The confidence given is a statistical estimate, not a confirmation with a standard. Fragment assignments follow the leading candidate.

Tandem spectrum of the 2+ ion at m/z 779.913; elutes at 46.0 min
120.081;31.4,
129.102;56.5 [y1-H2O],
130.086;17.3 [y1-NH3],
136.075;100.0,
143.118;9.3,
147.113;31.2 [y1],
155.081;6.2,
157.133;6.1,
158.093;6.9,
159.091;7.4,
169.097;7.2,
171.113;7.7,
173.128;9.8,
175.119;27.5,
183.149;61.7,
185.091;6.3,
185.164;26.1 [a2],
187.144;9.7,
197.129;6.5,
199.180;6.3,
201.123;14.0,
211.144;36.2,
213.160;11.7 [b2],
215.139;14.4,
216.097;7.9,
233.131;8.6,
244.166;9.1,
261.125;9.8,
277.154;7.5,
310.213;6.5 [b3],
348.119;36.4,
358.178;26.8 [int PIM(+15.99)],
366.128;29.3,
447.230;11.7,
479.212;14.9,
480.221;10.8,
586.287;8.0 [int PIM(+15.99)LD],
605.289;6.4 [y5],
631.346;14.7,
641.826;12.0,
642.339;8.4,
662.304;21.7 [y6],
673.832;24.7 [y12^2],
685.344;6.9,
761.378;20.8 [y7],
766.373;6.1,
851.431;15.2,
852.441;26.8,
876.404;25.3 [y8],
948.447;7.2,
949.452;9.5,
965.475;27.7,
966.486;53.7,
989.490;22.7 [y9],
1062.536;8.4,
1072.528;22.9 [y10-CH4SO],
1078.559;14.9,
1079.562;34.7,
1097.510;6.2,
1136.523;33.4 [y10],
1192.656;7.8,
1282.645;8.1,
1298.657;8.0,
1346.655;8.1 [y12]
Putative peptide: VLPIM(+15.99)LDVGTNNEK
Confidence in the match: near certain
Formula: C67H115N17O23S; Calculated mass: 1557.8072 Da; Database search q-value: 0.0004; Precursor neutral mass: 1557.811 Da; Stretches of unproven order: V1-L2, T10-E13

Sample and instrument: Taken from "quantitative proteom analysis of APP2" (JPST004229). The sample is from Arabidopsis thaliana. The enzyme used for digestion was trypsin. Recorded with HCD fragmentation (instrument: Orbitrap Exploris 480).